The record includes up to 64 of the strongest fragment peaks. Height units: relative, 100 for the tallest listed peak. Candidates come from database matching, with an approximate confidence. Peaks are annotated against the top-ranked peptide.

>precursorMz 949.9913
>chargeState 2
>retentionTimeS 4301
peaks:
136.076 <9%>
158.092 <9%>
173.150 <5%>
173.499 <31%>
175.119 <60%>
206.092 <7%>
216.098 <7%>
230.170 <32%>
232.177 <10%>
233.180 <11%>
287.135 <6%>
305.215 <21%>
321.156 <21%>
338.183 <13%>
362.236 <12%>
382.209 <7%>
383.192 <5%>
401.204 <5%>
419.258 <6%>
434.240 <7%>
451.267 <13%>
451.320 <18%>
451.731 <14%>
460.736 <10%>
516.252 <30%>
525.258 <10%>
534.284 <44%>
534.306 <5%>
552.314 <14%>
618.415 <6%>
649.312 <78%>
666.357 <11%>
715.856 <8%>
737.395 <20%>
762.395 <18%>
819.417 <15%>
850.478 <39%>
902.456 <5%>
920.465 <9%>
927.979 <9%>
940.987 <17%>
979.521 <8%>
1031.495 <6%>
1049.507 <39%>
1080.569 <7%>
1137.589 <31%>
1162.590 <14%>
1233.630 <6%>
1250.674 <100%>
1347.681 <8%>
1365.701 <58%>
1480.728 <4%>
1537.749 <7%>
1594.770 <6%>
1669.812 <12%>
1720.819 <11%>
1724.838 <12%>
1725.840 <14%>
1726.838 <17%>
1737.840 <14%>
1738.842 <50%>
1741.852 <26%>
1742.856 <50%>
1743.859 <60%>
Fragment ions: 175.12 -> y1, 338.18 -> y2, 451.27 -> y3, 552.31 -> y4, 666.36 -> y5, 737.40 -> y6, 850.48 -> y7, 979.52 -> y8, 1080.57 -> y9, 1137.59 -> y10, 1250.67 -> y11, 1365.70 -> y12, 1480.73 -> y13, 1537.75 -> y14, 362.24 -> b1, 419.26 -> b2, 534.28 -> b3, 649.31 -> b4, 762.40 -> b5, 819.42 -> b6, 920.47 -> b7, 1049.51 -> b8, 1162.59 -> b9, 1233.63 -> b10, 1347.68 -> b11, 158.09 -> y1-NH3, 321.16 -> y2-NH3, 434.24 -> y3-NH3, 534.31 -> y4-H2O, 902.46 -> b7-H2O, 1031.50 -> b8-H2O, 940.99 -> prec-H2O^2+, 216.10 -> int. NT, 287.14 -> int. ANT, 401.20 -> int. LGTE, 136.08 -> Y immonium, 305.22 -> tag ion
Rank 1: [TMTpro]-GGDDLGTEIANTLYR (99%)
Modified residues: a TMTpro tag on the N-terminus
Calculated mass: 1897.9706 Da
Matched intensity: 61%
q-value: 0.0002
From protein: Ribosomal RNA-processing protein 42 (Exosc7, A0ABK0M8G9)
Location: 97-111
Species: Rattus norvegicus
Measured neutral mass: 1897.968 Da

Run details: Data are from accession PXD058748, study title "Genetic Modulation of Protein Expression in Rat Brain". The sample derives from Rattus norvegicus. The sample: material: whole brain. Proteins were digested with trypsin. Instrument: Orbitrap Fusion (fragmentation by HCD).